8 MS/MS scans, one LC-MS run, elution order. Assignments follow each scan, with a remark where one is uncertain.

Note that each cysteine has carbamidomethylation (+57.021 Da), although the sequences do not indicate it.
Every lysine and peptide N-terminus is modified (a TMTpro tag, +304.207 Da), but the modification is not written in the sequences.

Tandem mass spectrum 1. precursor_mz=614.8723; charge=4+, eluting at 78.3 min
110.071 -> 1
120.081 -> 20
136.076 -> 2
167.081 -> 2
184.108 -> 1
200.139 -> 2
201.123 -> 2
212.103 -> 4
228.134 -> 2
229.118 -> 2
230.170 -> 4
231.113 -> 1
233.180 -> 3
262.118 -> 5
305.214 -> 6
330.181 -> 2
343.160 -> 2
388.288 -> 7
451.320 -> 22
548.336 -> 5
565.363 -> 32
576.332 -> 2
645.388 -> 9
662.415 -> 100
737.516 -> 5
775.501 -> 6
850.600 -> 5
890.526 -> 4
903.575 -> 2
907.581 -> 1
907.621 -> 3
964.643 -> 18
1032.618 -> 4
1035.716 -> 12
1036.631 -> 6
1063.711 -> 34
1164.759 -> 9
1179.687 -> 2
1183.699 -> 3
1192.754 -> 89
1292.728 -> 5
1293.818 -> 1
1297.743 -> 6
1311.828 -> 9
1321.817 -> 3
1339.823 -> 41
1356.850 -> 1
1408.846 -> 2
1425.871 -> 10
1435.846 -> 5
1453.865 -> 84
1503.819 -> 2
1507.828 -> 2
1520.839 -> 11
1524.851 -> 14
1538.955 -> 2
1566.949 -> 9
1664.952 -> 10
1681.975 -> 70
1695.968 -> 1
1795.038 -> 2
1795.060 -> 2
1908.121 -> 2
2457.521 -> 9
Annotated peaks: 451.320 [y_1]; 565.363 [y_2]; 662.415 [y_3]; 775.501 [y_4]; 890.526 [y_5]; 737.516 [b_1]; 850.600 [b_2]; 907.621 [b_3]; 964.643 [b_4]; 1063.711 [b_5]; 1192.754 [b_6]; 1339.823 [b_7]; 1453.865 [b_8]; 1566.949 [b_9]; 1681.975 [b_10]; 1795.060 [b_11]; 548.336 [y_2-NH3]; 645.388 [y_3-NH3]; 1321.817 [b_7-H2O]; 1435.846 [b_8-H2O]; 1664.952 [b_10-NH3]; 1035.716 [a_5]; 1164.759 [a_6]; 1311.828 [a_7]; 1425.871 [a_8]; 1538.955 [a_9]; 184.108 [int. PN-CO]; 200.139 [int. NI-CO]; 201.123 [int. VE-CO]; 212.103 [int. PN]; 228.134 [int. NI]; 229.118 [int. VE]; 262.118 [int. FN]; 343.160 [int. NID]; 120.081 [immonium F]; 305.214 [whole tag]
Suggested sequence: KLGGVEFNIDLPNK, 0.99
Modifications: only the fixed ones | Formula: C94[13C]21H189N21[15N]6O30

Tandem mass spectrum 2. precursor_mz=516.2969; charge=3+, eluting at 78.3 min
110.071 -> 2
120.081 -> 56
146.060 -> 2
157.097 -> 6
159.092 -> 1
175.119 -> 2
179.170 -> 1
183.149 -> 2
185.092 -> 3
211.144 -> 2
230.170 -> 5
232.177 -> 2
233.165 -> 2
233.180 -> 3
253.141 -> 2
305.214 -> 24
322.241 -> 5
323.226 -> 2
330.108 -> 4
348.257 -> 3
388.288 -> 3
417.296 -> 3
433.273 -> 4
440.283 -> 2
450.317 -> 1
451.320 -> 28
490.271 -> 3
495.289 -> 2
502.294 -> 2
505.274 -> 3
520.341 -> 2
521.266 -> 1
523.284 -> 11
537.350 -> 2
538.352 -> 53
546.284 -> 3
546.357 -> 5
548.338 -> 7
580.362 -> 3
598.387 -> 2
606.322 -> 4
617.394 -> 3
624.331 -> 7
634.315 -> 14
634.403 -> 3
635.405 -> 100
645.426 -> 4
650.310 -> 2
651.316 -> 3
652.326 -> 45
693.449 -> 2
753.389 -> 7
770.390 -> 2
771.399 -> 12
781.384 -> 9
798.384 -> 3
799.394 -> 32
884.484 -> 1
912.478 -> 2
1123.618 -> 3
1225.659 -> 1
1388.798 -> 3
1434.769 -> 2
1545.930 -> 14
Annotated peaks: 451.320 [y_1]; 538.352 [y_2]; 635.405 [y_3]; 523.284 [b_1]; 652.326 [b_2]; 799.394 [b_3]; 912.478 [b_4]; 520.341 [y_2-H2O]; 617.394 [y_3-H2O]; 634.315 [b_2-H2O]; 781.384 [b_3-H2O]; 495.289 [a_1]; 624.331 [a_2]; 771.399 [a_3]; 884.484 [a_4]; 157.097 [int. PS-CO]; 183.149 [int. IP-CO]; 185.092 [int. PS]; 211.144 [int. IP]; 120.081 [immonium F]; 159.092 [immonium W]; 305.214 [whole tag]
Suggested sequence: W[+31.9898]EFIPSK, 0.90
Modifications: dioxidation on W1 | Formula: C61[13C]14H113N11[15N]4O19

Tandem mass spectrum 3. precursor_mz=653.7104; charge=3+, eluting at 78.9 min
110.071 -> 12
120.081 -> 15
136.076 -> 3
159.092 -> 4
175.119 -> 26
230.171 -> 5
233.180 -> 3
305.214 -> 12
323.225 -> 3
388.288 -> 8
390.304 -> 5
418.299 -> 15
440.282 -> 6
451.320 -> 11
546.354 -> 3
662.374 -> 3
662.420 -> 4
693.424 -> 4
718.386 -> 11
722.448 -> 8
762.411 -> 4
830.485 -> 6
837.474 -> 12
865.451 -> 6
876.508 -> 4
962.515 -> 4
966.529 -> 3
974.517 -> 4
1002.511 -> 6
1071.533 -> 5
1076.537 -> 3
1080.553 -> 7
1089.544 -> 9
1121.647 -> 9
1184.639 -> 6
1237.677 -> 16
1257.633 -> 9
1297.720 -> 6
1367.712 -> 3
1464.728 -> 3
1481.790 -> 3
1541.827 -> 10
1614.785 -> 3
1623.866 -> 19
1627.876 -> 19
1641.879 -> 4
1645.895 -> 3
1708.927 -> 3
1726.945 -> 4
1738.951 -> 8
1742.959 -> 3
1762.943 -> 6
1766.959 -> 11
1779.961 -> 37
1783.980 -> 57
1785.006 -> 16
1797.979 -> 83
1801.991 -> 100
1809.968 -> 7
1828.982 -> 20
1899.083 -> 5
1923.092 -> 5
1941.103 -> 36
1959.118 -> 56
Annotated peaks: 175.119 [y_1]; 722.448 [y_3]; 837.474 [y_4]; 1541.827 [y_10]; 418.299 [b_1]; 662.420 [b_3]; 1237.677 [b_8]; 1785.006 [b_10]; 762.411 [y_10-H2O++]; 390.304 [a_1]; 1959.118 [precursor]; 120.081 [immonium F]; 305.214 [whole tag]
Suggested sequence: LPFPIIDDKDR, carrying a sodium ion in place of a proton (+21.982 Da) at an undetermined site, 0.90

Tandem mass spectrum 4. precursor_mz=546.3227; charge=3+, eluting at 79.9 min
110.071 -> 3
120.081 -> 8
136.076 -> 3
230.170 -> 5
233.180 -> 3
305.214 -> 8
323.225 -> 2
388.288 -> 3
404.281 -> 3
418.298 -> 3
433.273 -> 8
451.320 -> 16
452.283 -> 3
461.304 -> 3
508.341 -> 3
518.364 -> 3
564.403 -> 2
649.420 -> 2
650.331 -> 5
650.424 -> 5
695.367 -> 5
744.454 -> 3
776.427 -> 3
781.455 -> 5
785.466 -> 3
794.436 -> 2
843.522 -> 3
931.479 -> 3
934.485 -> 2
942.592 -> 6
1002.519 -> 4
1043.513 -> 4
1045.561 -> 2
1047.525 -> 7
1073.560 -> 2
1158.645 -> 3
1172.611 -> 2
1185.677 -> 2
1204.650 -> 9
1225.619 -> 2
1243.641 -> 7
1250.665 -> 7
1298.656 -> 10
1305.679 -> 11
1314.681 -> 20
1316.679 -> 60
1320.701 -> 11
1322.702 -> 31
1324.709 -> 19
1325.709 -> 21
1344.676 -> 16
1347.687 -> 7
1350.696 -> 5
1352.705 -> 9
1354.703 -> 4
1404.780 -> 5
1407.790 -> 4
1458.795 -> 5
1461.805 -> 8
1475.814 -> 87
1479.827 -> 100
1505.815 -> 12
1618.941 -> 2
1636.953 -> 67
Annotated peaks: no ion series assigned
Suggested sequence: no peptide assigned

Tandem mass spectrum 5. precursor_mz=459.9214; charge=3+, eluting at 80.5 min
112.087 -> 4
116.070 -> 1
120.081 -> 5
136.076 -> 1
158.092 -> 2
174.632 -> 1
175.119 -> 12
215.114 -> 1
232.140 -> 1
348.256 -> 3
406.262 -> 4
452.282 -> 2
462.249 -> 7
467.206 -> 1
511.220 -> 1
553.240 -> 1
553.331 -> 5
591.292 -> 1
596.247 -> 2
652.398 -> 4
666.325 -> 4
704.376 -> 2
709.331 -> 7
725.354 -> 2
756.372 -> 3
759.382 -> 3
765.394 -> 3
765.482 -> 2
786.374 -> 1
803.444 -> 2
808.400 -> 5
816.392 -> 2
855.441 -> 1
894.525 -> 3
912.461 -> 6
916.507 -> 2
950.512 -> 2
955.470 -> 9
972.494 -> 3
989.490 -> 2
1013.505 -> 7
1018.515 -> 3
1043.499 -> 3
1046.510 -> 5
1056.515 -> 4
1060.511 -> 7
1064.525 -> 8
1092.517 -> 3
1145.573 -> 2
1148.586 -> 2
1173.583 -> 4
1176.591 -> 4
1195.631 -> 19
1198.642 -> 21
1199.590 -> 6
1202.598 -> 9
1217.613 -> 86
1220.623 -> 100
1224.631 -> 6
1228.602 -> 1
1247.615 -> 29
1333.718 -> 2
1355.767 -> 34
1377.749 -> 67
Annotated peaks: 175.119 [y_1]; 232.140 [y_2]; 462.249 [y_4]; 972.494 [y_8]; 406.262 [b_1]; 553.331 [b_2]; 652.398 [b_3]; 765.482 [b_4]; 916.507 [b_5]; 158.092 [y_1-NH3]; 215.114 [y_2-NH3]; 596.247 [y_5-NH3]; 709.331 [y_6-NH3]; 808.400 [y_7-NH3]; 955.470 [y_8-NH3]; 1377.749 [precursor]; 112.087 [immonium R-NH3]; 120.081 [immonium F]
Suggested sequence: TFVLEVMGR, carrying a sodium ion in place of a proton (+21.982 Da) at an undetermined site, 0.40

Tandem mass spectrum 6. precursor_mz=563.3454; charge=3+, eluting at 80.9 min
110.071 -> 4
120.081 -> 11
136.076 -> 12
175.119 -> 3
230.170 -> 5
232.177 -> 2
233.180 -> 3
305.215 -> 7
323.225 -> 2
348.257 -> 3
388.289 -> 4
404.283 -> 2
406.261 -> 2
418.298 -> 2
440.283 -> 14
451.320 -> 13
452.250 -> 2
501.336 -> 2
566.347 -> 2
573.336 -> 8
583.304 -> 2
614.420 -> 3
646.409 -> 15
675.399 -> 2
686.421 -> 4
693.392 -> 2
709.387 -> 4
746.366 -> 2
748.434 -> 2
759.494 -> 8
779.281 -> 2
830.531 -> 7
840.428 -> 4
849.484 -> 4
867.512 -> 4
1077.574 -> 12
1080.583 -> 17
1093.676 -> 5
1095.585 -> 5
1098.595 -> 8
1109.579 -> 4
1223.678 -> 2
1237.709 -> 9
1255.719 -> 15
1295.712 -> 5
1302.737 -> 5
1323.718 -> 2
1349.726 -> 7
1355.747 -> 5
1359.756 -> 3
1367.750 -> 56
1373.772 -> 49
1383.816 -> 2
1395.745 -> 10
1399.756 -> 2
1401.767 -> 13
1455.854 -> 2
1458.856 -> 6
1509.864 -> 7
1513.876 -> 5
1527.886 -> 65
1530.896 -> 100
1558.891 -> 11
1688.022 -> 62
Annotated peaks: no ion series assigned
Suggested sequence: no confident match

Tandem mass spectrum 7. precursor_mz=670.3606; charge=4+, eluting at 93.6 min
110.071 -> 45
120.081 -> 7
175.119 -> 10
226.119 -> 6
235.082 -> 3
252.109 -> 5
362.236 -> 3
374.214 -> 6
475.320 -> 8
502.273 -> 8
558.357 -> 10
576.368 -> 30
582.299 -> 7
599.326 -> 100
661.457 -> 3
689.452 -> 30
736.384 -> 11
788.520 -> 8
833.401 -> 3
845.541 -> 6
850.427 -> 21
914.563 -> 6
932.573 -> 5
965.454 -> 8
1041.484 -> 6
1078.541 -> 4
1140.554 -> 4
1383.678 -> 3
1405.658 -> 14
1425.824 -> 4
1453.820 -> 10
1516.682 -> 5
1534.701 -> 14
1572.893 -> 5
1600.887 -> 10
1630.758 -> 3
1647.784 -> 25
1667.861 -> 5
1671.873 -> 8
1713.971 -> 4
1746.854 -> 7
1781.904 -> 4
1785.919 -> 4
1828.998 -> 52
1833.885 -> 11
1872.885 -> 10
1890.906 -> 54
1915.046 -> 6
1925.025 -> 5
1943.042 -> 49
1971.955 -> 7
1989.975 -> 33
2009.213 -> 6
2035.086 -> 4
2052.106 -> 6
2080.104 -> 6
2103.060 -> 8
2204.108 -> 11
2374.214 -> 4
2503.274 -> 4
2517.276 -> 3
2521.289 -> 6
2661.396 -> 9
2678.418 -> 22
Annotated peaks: 175.119 [y_1]; 374.214 [y_3]; 502.273 [y_4]; 599.326 [y_5]; 736.384 [y_6]; 850.427 [y_7]; 965.454 [y_8]; 1078.541 [y_9]; 1383.678 [y_12]; 1534.701 [y_13]; 1647.784 [y_14]; 1746.854 [y_15]; 1833.885 [y_16]; 1890.906 [y_17]; 1989.975 [y_18]; 2103.060 [y_19]; 2204.108 [y_20]; 362.236 [b_1]; 475.320 [b_2]; 576.368 [b_3]; 689.452 [b_4]; 788.520 [b_5]; 845.541 [b_6]; 932.573 [b_7]; 1453.820 [b_12]; 1600.887 [b_13]; 1713.971 [b_14]; 1828.998 [b_15]; 1943.042 [b_16]; 2080.104 [b_17]; 582.299 [y_5-NH3]; 833.401 [y_7-NH3]; 1516.682 [y_13-H2O]; 1630.758 [y_14-NH3]; 1872.885 [y_17-H2O]; 1971.955 [y_18-H2O]; 558.357 [b_3-H2O]; 914.563 [b_7-H2O]; 1925.025 [b_16-H2O]; 661.457 [a_4]; 1425.824 [a_12]; 1572.893 [a_13]; 1915.046 [a_16]; 2052.106 [a_17]; 2678.418 [precursor]; 226.119 [int. PQ]; 252.109 [int. NH]; 110.071 [immonium H]; 120.081 [immonium F]
Suggested sequence: GLTIVGSVLEGTFLDNHPQAQR + a sodium ion in place of a proton (+21.982 Da) (site open), 0.90

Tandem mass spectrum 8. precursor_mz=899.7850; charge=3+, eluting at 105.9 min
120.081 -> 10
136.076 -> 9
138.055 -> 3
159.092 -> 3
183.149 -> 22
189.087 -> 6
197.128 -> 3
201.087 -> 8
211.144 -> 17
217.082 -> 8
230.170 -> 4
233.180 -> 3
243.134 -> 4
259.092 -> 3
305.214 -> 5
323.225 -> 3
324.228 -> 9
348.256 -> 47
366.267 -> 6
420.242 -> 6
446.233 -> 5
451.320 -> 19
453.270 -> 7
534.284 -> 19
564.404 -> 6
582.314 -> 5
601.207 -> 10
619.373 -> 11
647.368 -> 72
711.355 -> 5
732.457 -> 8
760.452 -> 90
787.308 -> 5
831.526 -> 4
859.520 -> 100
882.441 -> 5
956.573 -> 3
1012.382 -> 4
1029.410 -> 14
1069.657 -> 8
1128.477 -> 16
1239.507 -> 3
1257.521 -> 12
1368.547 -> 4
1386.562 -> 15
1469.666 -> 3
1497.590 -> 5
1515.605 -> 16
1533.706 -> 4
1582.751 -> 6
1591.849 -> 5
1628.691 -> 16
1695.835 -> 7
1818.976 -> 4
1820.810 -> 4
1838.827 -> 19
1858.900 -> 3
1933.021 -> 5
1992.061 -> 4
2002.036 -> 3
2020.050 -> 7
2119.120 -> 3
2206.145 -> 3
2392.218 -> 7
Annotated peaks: 1257.521 [y_12]; 1386.562 [y_13]; 1515.605 [y_14]; 1628.691 [y_15]; 1838.827 [y_17]; 420.242 [b_1]; 534.284 [b_2]; 647.368 [b_3]; 760.452 [b_4]; 859.520 [b_5]; 956.573 [b_6]; 1069.657 [b_7]; 1591.849 [b_11]; 1818.976 [b_13]; 1933.021 [b_14]; 2020.050 [b_15]; 2119.120 [b_16]; 2206.145 [b_17]; 2392.218 [b_19]; 201.087 [y_2-H2O]; 1239.507 [y_12-H2O]; 1368.547 [y_13-H2O]; 1497.590 [y_14-H2O]; 1820.810 [y_17-H2O]; 2002.036 [b_15-H2O]; 619.373 [a_3]; 732.457 [a_4]; 831.526 [a_5]; 1992.061 [a_15]; 183.149 [int. PI-CO]; 189.087 [int. ES-CO]; 197.128 [int. VP]; 211.144 [int. PI]; 217.082 [int. ES]; 243.134 [int. LE]; 259.092 [int. EE]; 324.228 [int. PIL]; 453.270 [int. PILE]; 582.314 [int. PILEE]; 305.214 [whole tag]
Suggested sequence: DNLIVPILEEEVQNSVSGESEA plus a sodium ion in place of a proton (+21.982 Da), site not determined, 0.90

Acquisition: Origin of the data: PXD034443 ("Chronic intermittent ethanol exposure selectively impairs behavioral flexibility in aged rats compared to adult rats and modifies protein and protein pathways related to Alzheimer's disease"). The sample comes from Rattus norvegicus. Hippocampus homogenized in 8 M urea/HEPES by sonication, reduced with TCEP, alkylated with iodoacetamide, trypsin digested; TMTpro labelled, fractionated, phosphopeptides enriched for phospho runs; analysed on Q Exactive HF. Sample details: material: hippocampus; time: aged (70 weeks old at start); tmt mix: ethanol gavage and water gavage rats; fraction: 14. The proteins were cleaved with trypsin. Analysis was carried out on Q Exactive HF.